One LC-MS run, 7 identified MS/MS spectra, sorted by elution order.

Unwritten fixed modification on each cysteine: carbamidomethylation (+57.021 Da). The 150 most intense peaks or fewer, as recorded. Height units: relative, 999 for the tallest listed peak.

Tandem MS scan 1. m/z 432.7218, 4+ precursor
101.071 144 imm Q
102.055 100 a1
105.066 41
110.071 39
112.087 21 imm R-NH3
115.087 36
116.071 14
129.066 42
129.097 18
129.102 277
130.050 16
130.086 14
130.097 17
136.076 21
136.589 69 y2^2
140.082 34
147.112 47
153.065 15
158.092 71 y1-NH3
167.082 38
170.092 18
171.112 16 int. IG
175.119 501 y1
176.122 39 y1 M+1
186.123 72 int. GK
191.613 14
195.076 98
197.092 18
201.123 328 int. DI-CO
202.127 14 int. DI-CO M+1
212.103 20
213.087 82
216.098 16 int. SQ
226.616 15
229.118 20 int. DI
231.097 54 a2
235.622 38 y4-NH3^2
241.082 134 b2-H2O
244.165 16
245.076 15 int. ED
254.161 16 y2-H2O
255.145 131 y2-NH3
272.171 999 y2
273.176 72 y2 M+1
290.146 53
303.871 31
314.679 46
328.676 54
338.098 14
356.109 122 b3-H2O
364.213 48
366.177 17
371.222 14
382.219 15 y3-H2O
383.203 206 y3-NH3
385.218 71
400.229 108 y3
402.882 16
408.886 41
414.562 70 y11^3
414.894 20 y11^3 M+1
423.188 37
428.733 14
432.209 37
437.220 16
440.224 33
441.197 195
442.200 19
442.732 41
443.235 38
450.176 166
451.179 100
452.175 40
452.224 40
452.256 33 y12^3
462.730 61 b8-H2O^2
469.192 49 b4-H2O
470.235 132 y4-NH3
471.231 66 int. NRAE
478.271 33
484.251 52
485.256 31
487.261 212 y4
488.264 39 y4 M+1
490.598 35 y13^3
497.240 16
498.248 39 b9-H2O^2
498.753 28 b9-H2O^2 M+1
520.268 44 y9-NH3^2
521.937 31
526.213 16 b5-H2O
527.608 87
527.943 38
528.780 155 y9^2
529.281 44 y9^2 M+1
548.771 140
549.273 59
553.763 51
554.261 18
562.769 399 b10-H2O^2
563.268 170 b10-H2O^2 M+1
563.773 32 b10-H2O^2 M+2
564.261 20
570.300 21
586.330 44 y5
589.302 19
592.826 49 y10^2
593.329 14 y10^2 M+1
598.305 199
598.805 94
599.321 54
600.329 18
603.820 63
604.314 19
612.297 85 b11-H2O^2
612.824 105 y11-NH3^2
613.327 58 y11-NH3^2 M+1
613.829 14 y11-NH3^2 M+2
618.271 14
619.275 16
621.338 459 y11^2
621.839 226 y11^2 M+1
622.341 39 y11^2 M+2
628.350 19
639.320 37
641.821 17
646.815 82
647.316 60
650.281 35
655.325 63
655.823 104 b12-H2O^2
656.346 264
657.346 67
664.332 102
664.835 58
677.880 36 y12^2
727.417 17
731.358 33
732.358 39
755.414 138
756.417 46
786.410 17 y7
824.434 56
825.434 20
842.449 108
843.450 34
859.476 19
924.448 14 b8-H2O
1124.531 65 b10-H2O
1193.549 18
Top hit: EEDIGKNRAEVSQPR, probability 0.99
Observed mass: 1726.858 Da

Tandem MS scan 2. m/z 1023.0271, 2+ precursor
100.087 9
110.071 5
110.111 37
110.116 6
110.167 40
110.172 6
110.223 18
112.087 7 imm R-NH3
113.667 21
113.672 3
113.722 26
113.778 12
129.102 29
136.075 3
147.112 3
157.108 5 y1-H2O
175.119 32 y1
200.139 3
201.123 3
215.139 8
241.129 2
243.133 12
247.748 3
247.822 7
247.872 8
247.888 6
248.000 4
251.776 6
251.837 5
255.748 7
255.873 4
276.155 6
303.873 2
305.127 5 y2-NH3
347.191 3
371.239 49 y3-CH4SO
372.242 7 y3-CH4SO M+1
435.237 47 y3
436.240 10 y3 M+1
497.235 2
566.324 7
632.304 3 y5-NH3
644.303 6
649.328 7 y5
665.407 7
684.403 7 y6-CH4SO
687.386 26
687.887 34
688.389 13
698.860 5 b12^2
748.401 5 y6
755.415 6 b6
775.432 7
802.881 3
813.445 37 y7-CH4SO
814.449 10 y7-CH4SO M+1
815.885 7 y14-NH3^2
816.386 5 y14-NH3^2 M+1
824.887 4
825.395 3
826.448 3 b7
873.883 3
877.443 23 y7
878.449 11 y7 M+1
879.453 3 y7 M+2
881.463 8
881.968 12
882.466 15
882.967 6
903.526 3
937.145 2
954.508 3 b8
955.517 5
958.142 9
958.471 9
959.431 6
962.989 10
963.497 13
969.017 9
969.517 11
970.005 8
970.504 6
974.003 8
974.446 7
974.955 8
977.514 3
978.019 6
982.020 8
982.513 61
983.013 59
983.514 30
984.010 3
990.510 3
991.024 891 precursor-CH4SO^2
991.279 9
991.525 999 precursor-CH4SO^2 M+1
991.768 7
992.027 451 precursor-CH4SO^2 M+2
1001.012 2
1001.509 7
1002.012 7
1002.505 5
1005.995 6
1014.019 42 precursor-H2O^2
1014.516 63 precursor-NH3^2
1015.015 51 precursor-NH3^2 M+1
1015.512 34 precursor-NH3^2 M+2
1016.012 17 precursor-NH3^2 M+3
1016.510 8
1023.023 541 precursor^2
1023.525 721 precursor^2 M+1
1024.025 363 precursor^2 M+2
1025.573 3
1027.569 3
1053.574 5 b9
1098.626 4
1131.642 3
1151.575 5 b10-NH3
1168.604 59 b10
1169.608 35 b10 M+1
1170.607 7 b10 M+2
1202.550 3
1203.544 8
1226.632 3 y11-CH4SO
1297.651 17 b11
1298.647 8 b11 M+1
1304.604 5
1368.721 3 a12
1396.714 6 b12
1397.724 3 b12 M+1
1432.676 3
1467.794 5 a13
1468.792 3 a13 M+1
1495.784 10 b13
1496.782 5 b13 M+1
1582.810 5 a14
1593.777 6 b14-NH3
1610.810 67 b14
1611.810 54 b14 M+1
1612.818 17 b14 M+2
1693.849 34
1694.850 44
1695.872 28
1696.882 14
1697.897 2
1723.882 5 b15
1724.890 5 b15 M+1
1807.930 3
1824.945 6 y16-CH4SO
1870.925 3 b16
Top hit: RLQQTQAQVDEVVDIM[Oxidation]R, probability 0.90
Observed mass: 2044.040 Da

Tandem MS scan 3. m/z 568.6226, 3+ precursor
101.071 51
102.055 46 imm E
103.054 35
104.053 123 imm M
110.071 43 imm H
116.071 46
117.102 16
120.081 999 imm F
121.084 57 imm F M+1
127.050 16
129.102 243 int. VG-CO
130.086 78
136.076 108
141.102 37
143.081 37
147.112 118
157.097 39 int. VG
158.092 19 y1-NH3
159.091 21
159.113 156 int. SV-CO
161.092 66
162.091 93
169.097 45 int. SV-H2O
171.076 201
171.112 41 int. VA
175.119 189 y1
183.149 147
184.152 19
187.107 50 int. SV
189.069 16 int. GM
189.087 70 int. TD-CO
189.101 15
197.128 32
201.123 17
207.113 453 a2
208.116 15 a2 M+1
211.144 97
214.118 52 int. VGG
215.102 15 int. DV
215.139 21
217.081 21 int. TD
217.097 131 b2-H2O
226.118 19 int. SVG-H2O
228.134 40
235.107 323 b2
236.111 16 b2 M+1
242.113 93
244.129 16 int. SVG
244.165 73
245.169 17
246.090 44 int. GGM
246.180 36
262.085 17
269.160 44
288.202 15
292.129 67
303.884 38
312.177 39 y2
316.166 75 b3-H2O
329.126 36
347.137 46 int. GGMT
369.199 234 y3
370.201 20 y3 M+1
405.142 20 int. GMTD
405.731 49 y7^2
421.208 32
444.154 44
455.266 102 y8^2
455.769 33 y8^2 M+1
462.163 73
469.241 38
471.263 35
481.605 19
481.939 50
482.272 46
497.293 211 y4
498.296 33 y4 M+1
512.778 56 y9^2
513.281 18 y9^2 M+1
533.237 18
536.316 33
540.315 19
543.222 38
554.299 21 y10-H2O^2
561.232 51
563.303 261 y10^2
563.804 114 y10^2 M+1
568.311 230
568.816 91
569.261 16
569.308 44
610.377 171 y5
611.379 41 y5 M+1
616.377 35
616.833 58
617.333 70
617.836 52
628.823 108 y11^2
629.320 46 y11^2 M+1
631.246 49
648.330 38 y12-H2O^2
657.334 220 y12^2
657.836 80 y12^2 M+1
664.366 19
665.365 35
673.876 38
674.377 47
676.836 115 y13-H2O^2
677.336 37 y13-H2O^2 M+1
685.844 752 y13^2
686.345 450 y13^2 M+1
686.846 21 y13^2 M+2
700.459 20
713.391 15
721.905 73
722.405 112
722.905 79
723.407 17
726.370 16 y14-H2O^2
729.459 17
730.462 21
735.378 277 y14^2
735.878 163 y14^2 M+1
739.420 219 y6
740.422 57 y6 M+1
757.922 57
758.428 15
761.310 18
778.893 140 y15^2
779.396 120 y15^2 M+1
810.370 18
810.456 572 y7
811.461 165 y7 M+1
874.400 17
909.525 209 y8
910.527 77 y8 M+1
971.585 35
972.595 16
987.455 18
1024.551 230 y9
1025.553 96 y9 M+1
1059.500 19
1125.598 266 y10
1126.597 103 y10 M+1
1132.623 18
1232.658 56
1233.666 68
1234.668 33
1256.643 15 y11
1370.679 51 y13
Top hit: FSVGGMTDVAEIKGHR, probability 0.99
Observed mass: 1702.846 Da

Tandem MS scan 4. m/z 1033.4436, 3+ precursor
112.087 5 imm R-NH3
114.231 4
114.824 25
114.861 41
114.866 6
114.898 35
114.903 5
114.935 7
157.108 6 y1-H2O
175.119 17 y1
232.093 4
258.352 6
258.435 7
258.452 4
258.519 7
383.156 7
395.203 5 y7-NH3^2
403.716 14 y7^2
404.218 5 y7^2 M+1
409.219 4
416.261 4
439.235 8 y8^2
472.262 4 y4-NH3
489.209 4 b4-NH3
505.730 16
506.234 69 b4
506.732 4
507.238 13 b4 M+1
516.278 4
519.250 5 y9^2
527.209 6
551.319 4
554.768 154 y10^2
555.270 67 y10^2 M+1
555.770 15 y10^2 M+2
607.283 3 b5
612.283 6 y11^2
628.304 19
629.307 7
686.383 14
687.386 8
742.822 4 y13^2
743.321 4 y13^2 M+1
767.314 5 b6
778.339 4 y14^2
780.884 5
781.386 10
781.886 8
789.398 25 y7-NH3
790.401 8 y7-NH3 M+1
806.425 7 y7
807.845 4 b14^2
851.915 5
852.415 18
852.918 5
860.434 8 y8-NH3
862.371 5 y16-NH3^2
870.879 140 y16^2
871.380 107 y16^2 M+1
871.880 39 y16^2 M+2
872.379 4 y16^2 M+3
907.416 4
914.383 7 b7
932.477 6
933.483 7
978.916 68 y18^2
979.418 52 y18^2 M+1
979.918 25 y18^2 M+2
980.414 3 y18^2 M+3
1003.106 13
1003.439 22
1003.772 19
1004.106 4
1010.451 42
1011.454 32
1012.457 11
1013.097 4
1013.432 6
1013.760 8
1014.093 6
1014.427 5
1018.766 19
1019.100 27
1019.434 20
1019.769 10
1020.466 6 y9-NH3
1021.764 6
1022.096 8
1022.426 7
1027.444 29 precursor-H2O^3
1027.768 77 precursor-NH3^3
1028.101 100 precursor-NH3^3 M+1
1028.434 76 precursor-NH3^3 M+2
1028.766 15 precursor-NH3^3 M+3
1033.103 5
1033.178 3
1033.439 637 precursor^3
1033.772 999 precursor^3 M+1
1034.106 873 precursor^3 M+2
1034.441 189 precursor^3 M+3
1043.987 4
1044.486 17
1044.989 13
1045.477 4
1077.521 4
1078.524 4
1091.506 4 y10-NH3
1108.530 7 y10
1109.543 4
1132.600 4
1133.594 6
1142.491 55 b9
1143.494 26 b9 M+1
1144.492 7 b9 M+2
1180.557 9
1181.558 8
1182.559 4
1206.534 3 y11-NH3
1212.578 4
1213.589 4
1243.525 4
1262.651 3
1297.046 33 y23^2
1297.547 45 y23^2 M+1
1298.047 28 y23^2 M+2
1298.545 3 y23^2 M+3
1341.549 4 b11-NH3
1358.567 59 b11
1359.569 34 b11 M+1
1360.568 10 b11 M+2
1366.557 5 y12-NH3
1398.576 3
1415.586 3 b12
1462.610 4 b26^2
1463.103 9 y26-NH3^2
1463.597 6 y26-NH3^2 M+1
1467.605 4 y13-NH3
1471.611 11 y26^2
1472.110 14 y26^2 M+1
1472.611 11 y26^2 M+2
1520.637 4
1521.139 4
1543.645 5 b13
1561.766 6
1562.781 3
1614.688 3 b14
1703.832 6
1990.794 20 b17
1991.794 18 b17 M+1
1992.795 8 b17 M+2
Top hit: RFSDTCFLDTDGQATCDACAPGYTGRR, probability 0.99
Observed mass: 3097.309 Da

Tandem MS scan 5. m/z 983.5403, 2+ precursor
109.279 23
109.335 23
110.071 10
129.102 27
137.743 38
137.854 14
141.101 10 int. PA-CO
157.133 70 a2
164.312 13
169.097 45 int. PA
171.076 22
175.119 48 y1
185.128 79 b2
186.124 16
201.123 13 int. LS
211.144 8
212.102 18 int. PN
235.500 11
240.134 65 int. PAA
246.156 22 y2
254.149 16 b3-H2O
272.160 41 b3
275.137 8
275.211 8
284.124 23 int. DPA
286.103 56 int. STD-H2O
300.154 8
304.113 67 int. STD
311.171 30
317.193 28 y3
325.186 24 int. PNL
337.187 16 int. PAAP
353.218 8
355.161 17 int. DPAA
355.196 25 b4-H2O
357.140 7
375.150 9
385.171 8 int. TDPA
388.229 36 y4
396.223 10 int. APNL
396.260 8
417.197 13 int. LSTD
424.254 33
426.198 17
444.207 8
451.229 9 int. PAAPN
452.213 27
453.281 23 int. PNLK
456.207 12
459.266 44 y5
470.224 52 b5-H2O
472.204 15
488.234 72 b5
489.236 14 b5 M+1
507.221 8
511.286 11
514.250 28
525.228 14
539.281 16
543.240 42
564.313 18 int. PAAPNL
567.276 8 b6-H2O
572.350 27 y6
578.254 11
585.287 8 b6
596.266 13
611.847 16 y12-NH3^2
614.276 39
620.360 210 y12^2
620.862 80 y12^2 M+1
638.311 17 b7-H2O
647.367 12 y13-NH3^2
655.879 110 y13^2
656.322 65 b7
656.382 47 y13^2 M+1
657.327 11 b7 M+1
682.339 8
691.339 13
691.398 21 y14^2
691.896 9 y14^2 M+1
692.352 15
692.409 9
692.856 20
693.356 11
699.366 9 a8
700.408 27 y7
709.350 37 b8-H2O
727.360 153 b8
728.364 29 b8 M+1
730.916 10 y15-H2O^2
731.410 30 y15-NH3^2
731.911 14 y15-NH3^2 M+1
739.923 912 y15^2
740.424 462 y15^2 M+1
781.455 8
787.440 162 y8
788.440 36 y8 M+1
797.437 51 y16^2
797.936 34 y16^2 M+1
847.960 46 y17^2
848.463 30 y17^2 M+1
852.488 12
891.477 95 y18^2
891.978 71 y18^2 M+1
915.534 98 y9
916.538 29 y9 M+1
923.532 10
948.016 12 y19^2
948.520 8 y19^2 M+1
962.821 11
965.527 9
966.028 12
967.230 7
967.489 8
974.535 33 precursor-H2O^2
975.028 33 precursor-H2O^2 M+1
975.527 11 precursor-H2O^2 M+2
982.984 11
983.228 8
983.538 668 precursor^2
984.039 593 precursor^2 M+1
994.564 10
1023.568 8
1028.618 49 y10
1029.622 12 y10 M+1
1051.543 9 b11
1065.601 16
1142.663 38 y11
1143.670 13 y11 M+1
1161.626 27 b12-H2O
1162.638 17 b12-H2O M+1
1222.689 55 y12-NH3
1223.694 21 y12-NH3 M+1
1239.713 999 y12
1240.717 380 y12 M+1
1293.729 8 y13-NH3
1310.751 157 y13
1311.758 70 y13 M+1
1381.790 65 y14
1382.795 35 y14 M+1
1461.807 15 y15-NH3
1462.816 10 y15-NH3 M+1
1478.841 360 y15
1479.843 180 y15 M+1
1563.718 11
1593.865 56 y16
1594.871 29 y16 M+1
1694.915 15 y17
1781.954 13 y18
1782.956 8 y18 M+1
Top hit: ALSTDPAAPNLKSQLAAAAR, probability 0.99
Observed mass: 1965.066 Da

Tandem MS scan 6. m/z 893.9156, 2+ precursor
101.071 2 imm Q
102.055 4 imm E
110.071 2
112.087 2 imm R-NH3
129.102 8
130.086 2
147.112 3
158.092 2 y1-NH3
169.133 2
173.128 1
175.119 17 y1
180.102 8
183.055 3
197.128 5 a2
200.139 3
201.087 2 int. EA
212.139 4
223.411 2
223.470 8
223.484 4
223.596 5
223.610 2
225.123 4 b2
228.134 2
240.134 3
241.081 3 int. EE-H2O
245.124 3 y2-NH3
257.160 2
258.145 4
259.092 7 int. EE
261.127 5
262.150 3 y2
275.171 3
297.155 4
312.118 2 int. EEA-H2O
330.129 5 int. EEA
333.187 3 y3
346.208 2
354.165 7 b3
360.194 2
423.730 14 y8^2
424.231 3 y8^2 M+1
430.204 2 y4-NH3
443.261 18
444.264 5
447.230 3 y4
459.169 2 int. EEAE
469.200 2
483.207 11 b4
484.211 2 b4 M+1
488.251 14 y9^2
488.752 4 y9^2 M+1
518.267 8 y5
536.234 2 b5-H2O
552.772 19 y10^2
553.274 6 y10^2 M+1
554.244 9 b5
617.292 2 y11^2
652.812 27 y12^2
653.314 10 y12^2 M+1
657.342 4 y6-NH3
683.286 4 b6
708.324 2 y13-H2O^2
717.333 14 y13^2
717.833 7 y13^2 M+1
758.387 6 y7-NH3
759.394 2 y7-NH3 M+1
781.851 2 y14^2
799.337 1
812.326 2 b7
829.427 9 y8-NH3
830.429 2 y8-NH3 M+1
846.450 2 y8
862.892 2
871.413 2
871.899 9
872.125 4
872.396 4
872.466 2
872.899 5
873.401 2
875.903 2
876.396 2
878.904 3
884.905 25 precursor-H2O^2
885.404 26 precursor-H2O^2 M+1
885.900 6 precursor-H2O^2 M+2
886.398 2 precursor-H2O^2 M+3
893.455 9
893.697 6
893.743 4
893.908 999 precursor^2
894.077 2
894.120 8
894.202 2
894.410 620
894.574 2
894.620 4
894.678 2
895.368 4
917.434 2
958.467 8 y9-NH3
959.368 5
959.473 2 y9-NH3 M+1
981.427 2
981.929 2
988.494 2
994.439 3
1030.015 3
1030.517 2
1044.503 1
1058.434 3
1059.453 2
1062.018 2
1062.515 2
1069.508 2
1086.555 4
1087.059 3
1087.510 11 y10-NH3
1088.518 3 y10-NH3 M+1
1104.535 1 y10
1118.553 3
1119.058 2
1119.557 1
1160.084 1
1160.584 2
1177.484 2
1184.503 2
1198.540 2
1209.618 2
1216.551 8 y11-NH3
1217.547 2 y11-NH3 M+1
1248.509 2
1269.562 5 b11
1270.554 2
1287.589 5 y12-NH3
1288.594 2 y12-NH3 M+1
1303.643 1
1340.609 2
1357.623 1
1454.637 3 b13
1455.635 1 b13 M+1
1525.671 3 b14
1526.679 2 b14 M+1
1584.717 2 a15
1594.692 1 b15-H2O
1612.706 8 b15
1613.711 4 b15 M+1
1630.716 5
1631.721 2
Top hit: [Gln->pyro-Glu]-QLEEAEEEATRANASR, probability 0.99
Observed mass: 1785.817 Da

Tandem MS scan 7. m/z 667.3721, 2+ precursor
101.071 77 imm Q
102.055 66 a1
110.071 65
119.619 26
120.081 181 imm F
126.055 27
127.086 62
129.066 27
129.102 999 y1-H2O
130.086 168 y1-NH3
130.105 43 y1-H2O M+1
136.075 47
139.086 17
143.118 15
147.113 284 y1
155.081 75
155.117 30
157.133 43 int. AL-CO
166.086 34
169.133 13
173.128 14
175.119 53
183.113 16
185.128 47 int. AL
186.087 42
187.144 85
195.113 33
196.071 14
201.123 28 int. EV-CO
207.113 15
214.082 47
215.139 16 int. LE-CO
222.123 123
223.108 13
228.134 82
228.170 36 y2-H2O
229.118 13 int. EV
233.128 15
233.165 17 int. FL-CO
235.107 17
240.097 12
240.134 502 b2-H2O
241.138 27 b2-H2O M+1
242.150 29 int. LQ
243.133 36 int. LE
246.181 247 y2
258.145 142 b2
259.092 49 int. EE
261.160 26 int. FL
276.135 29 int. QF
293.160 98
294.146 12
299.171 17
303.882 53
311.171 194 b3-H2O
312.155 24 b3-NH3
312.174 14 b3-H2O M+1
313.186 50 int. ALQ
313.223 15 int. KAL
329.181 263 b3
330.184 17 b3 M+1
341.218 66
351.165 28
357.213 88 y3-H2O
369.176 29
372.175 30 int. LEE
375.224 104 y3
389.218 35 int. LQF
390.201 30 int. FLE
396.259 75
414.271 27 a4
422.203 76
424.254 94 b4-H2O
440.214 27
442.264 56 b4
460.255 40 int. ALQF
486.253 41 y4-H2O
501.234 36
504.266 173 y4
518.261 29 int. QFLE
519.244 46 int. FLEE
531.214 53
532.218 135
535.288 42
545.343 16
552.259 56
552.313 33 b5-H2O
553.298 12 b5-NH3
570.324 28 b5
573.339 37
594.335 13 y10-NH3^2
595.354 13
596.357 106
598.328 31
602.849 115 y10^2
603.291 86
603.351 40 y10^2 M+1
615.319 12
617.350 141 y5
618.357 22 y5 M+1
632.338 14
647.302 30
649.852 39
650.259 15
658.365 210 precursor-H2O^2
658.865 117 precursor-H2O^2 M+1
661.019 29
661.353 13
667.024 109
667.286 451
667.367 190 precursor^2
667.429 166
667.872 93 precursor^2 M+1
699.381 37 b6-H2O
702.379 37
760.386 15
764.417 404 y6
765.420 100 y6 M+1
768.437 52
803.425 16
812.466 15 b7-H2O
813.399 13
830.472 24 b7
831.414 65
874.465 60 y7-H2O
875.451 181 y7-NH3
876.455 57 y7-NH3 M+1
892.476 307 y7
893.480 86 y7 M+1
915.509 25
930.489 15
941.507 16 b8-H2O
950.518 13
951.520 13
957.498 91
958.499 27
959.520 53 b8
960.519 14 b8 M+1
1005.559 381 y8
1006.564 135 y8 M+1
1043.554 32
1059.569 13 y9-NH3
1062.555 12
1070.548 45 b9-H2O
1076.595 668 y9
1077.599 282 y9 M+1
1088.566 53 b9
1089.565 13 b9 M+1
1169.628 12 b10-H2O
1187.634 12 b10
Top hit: EKALQFLEEVK, probability 0.99
Observed mass: 1332.730 Da

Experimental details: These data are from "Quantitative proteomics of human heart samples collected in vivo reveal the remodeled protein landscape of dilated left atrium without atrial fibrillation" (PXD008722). The sample was taken from Homo sapiens. Experimental condition: material: right atrium biopsy; clinical group: mitral valve regurgitation; fraction: 9. Digested with trypsin. Precursors were fragmented using HCD; instrument: Q Exactive.